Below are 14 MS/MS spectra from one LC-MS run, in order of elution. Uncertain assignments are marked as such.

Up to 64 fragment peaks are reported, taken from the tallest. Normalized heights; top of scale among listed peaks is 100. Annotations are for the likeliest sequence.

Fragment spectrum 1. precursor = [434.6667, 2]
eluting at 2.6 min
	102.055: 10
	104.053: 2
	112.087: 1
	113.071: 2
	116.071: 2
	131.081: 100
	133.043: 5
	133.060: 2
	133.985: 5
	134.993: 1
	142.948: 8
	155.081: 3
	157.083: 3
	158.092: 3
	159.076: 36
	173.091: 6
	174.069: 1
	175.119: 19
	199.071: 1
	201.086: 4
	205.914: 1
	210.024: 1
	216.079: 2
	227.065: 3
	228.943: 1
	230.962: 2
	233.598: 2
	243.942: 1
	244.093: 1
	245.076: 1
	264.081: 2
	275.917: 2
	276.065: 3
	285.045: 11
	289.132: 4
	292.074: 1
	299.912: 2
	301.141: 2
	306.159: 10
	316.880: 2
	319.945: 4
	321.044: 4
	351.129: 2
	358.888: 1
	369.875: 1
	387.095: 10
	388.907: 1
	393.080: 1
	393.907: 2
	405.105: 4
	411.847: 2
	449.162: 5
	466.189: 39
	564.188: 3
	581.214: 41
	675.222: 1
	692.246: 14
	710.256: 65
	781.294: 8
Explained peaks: 175.119 = y1 +R, 306.159 = y2 +M, 466.189 = y3 +C[+57.0215], 581.214 = y4 +D, 710.256 = y5 +E, 781.294 = y6 +A, 159.076 = b2 +SA, 158.092 = y1-NH3, 289.132 = y2-NH3, 449.162 = y3-NH3, 564.188 = y4-NH3, 692.246 = y5-H2O, 131.081 = a2, 173.091 = AE-CO internal, 201.086 = AE internal, 227.065 = ED-H2O internal, 245.076 = ED internal, 276.065 = DC[+57.0215] internal, 387.095 = EDC[+57.0215]-H2O internal, 405.105 = EDC[+57.0215] internal, 102.055 = immonium E, 104.053 = immonium M, 112.087 = immonium R-NH3, 133.043 = immonium C(cam)
Sequence: SAEDC[+57.0215]MR [high, 99%]
Intensity explained: 83%

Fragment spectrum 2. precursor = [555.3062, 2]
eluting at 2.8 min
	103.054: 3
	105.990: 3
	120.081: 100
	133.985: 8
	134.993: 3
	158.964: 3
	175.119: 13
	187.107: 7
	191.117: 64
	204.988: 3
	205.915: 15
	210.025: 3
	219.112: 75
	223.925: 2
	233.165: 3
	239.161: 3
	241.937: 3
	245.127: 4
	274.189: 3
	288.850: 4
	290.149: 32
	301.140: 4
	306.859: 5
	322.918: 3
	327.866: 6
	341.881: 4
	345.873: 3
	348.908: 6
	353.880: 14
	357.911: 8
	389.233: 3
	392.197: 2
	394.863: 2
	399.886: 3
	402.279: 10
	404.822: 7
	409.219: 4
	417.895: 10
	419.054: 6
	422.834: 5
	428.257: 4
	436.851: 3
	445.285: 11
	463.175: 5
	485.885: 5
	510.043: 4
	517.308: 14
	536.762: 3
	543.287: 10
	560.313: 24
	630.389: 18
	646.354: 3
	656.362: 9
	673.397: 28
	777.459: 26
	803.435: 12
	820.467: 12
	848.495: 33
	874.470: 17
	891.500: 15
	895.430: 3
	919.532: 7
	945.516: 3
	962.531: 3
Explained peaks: none made
Sequence: unassigned

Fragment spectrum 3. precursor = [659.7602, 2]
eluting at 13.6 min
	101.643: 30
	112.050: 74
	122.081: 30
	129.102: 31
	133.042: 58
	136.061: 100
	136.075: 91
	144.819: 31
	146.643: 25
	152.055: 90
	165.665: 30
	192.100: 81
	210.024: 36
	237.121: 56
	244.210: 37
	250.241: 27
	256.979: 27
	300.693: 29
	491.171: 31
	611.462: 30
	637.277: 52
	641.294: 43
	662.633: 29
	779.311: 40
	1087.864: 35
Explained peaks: 637.277 = y5, 779.311 = b7, 129.102 = y1-H2O, 237.121 = a2, 133.042 = immonium C(cam), 136.075 = immonium Y
Sequence: YTC[+57.0215]GEAPDYDK [low, 50%]

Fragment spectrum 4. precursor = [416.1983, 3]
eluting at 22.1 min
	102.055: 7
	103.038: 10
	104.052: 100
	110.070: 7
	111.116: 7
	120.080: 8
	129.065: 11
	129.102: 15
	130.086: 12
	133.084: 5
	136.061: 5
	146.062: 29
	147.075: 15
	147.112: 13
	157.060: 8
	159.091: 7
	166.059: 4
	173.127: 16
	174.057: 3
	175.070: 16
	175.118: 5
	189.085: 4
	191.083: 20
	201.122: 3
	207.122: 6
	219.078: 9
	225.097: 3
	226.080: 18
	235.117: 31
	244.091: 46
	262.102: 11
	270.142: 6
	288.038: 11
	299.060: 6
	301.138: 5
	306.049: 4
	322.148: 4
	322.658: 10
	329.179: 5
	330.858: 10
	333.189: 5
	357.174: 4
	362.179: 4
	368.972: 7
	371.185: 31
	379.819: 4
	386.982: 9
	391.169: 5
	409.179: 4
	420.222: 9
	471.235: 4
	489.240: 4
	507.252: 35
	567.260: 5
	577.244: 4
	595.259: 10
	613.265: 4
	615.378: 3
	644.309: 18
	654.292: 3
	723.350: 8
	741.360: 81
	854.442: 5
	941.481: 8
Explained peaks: 147.112 = y1 +K, 333.189 = y2 +W, 420.222 = y3 +S, 507.252 = y4 +S, 644.309 = y5 +H, 322.658 = y5++, 741.360 = y6 +P, 371.185 = y6++, 854.442 = y7 +L, 941.481 = y8 +S, 219.078 = b2 +MS, 129.102 = y1-H2O, 130.086 = y1-NH3, 489.240 = y4-H2O, 723.350 = y6-H2O, 362.179 = y6-H2O++, 191.083 = a2, 147.075 = SS-CO internal, 157.060 = SS-H2O internal, 173.127 = SL-CO internal, 175.070 = SS internal, 201.122 = SL internal, 207.122 = PH-CO internal, 225.097 = HS internal, 235.117 = PH internal, 244.091 = SSS-H2O internal, 262.102 = SSS internal, 322.148 = PHS internal, 409.179 = PHSS internal, 595.259 = PHSSW internal, 104.052 = immonium M, 110.070 = immonium H, 159.091 = immonium W
Sequence: MSSSLPHSSWK [high, 99%]
Intensity explained: 73%

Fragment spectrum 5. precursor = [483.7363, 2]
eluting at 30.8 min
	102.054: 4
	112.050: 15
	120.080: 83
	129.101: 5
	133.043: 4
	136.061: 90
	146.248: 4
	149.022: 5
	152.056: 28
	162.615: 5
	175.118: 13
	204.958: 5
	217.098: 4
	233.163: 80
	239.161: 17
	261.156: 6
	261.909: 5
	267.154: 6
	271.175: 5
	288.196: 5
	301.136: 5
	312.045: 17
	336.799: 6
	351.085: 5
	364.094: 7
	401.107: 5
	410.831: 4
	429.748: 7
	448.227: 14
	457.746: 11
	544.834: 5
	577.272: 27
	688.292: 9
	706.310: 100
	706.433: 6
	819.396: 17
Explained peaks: 175.118 = y1 +R, 288.196 = y2 +L, 448.227 = y3 +C[+57.0215], 577.272 = y4 +E, 706.310 = y5 +E, 819.396 = y6 +I, 261.156 = b2 +FI, 271.175 = y2-NH3, 688.292 = y5-H2O, 233.163 = a2, 102.054 = immonium E, 120.080 = immonium F, 133.043 = immonium C(cam)
Sequence: FIEEC[+57.0215]LR [fairly high, 90%]
Intensity explained: 58%; Source protein: GLIPR1-like protein 1 (GLIPR1L1, Q32LB5)

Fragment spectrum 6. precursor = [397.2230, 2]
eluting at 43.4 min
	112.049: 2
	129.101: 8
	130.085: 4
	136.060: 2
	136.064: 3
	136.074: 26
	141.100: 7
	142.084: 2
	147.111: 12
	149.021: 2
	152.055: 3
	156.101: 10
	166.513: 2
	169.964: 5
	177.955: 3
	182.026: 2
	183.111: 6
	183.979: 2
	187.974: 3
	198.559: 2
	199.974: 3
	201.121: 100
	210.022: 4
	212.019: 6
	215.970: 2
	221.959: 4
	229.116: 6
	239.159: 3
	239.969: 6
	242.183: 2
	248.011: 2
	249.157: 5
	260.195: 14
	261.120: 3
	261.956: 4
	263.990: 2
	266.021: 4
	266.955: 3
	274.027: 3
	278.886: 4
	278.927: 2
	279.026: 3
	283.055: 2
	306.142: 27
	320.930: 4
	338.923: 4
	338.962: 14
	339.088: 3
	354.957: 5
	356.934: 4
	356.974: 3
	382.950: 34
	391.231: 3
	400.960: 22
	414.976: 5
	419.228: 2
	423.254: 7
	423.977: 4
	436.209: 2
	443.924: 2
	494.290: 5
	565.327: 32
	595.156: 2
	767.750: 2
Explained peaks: 147.111 = y1 +K, 260.195 = y2 +I, 423.254 = y3 +Y, 494.290 = y4 +A, 565.327 = y5 +A, 229.116 = b2 +DI, 129.101 = y1-H2O, 130.085 = y1-NH3, 242.183 = y2-H2O, 201.121 = a2, 306.142 = AAY internal, 136.074 = immonium Y
Sequence: DIAAYIK [fairly high, 85%]
Intensity explained: 51%; Source protein: Dynein light chain 2, cytoplasmic (DYNLL2, Q3MHR3)

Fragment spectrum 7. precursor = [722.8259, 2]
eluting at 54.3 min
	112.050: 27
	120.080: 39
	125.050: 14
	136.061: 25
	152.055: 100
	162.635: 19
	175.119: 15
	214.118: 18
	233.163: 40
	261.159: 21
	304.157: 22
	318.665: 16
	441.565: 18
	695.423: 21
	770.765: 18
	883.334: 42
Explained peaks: 175.119 = y1 +R, 304.157 = y2 +E, 883.334 = y7, 261.159 = b2 +IF, 233.163 = a2, 120.080 = immonium F
Sequence: IFTSIGEDYDER [medium, 75%]

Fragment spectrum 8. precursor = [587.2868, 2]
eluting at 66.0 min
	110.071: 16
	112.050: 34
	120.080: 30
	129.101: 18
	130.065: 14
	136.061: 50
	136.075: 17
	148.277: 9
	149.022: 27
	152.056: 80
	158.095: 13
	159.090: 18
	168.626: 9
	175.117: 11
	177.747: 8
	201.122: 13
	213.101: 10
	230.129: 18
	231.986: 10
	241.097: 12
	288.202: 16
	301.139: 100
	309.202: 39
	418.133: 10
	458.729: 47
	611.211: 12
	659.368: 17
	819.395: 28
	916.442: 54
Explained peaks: 175.117 = y1 +R, 288.202 = y2 +L, 659.368 = y5 +ELE, 819.395 = y6 +C[+57.0215], 916.442 = y7 +P, 458.729 = y7++, 158.095 = y1-NH3, 230.129 = a2, 159.090 = immonium W
Sequence: WAPC[+57.0215]ELELR [fairly high, 95%]
Intensity explained: 30%; Source protein: Chromosome 22 C3orf84 homolog (C22H3orf84, F6RH53)

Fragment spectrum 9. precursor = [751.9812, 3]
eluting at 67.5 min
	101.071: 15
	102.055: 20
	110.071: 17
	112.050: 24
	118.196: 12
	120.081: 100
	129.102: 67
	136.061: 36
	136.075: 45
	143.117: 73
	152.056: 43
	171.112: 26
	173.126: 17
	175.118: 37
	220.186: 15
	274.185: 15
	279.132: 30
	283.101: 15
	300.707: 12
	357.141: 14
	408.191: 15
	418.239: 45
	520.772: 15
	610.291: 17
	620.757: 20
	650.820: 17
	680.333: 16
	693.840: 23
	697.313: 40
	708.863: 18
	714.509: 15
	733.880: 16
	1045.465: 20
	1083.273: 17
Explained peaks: none made
Sequence: none found

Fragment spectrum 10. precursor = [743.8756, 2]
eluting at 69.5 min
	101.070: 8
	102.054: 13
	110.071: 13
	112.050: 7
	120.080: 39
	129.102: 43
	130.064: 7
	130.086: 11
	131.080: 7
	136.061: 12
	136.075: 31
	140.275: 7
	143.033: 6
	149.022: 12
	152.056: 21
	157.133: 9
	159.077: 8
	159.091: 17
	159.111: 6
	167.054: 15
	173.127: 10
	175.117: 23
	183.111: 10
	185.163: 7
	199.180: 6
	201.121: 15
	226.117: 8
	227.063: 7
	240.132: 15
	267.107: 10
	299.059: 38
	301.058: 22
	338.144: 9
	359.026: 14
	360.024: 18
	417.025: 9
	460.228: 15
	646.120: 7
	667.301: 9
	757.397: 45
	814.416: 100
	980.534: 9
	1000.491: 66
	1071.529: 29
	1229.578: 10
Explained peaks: 175.117 = y1 +R, 460.228 = y4 +GPM, 757.397 = y7 +PSL, 814.416 = y8 +G, 1000.491 = y9 +W, 1071.529 = y10 +A, 240.132 = b3-H2O, 159.091 = immonium W
Sequence: GSLSAAWGPSLGPMR [fairly high, 90%]
Intensity explained: 39%; Source protein: IQ motif containing N (IQCN, A0A3Q1MGG8)

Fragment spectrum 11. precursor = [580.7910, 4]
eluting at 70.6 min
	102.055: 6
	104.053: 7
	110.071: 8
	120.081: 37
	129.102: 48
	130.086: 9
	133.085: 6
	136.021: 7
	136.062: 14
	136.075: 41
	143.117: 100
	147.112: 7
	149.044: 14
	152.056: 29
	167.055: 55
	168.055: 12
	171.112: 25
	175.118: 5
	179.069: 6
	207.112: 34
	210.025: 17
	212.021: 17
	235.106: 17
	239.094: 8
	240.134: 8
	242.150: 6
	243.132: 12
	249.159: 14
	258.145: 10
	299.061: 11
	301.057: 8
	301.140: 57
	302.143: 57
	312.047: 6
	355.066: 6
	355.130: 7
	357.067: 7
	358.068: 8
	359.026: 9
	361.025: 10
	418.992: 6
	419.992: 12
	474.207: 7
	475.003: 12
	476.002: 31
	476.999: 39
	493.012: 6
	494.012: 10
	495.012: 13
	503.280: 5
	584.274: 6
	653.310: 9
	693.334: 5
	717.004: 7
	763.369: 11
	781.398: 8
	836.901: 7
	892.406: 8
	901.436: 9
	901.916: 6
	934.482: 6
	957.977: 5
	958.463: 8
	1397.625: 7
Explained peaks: none made
Sequence: unassigned

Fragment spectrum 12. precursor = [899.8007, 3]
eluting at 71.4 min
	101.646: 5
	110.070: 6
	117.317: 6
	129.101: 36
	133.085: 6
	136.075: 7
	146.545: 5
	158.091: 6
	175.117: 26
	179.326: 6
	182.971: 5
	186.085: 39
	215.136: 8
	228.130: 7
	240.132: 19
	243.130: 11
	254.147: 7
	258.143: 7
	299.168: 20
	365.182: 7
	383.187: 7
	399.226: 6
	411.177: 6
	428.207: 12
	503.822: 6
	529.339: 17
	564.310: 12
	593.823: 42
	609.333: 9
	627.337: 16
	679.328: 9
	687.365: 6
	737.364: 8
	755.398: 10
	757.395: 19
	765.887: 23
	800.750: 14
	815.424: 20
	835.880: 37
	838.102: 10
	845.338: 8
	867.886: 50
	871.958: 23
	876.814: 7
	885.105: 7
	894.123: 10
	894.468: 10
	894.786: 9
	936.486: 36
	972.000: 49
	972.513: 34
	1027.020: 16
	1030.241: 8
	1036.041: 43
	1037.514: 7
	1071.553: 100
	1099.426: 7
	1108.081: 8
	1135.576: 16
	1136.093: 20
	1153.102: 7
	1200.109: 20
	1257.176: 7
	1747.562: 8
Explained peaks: 175.117 = y1 +R, 529.339 = y4 +IQI, 593.823 = y10++, 972.000 = y18++, 1036.041 = y19++ +Q, 1071.553 = y20++ +A, 1200.109 = y22++ +EK, 838.102 = y23+++ +L, 186.085 = b2 +AN, 299.168 = b3 +L, 428.207 = b4 +E, 627.337 = b6 +KA, 755.398 = b7 +Q, 399.226 = y3-NH3, 1027.020 = y19-H2O++, 411.177 = b4-NH3, 609.333 = b6-H2O, 158.091 = a2, 894.123 = parent-NH3+++, 215.136 = LE-CO internal, 228.130 = NL internal, 240.132 = EK-H2O internal, 243.130 = LE internal, 258.143 = EK internal
Sequence: ANLEKAQSELLGAADEATRAEIQIR [fairly high, 90%]
Intensity explained: 49%; Source protein: ATP synthase F(1) complex subunit delta, mitochondrial (ATP5F1D, P05630)

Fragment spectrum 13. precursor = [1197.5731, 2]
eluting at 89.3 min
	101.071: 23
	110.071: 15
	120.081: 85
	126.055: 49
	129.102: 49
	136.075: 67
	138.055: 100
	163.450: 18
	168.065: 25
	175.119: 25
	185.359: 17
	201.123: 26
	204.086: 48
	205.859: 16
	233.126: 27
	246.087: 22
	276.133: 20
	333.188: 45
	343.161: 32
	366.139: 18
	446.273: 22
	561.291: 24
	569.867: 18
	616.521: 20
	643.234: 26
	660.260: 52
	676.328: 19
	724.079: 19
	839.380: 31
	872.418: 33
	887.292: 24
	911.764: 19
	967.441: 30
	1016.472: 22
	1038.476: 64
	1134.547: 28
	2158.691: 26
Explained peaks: 175.119 = y1 +R, 333.188 = y3 +AS, 446.273 = y4 +I, 561.291 = y5 +D, 676.328 = y6 +D, 839.380 = y7 +Y, 967.441 = y8 +Q, 1038.476 = y9 +A, 343.161 = b3 +DLN, 201.123 = a2, 101.071 = immonium Q, 136.075 = immonium Y
Sequence: DLNMDNIVAEIKAQYDDIASR [fairly high, 90%]
Intensity explained: 34%; Source protein: Keratin, type II cuticular Hb1 (KRT81, Q148H4)

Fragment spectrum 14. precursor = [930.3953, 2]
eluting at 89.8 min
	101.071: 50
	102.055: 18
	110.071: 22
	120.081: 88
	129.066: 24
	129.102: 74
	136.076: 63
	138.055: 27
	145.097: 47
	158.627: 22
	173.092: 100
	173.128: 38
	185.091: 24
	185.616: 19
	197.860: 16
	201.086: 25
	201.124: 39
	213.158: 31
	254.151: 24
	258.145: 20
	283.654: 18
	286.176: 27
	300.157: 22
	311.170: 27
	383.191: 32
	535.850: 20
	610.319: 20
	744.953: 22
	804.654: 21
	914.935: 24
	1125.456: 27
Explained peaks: none made
Sequence: unknown

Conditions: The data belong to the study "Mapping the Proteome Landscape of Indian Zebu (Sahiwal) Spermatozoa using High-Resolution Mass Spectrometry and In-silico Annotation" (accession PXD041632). Sample source (organism): Bos taurus. Global proteome profiling of spermatozoa from the Indian zebu cattle breed Sahiwal, aiming at a comprehensive catalogue of sperm proteins with sub-organellar and Gene Ontology annotation. Peptides were fractionated by high pH reversed-phase chromatography and analysed in duplicate; there are no comparison groups. Sample details: strain: Sahiwal; material: spermatozoa. The digestion used trypsin. Acquired on maXis.